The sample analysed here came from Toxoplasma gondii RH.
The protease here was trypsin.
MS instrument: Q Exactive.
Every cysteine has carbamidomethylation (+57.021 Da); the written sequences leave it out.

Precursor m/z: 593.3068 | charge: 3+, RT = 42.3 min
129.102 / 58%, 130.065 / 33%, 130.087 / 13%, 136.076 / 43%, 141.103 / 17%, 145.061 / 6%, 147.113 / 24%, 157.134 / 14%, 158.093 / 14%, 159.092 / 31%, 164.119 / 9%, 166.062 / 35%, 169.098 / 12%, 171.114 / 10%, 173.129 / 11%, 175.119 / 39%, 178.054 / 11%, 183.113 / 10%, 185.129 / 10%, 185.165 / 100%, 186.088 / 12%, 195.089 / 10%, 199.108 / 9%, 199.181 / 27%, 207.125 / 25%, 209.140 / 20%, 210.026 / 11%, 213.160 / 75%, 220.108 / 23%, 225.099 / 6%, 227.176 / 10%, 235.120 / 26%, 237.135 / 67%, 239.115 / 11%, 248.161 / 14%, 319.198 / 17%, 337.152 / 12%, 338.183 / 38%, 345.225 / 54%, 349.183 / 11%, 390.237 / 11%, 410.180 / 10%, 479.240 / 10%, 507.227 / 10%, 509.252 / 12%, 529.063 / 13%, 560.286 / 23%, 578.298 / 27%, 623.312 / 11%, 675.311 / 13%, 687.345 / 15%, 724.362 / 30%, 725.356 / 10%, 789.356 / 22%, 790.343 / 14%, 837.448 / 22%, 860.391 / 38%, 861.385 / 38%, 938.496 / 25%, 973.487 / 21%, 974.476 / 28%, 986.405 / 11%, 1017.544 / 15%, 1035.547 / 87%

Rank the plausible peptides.
VHTGNPHPTLTYDIGR - 99%

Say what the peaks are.
ion	m/z
immonium Y	136.076
y1-NH3	158.093
y1	175.119
a2	209.140
b2	237.135
b3	338.183
y3	345.225
internal HTGN	410.180
b5	509.252
y15+++	560.286
b11++	578.298
y5	623.312
y6	724.362
b7-H2O	725.356
y7	837.448
y8	938.496
y9-H2O	1017.544
y9	1035.547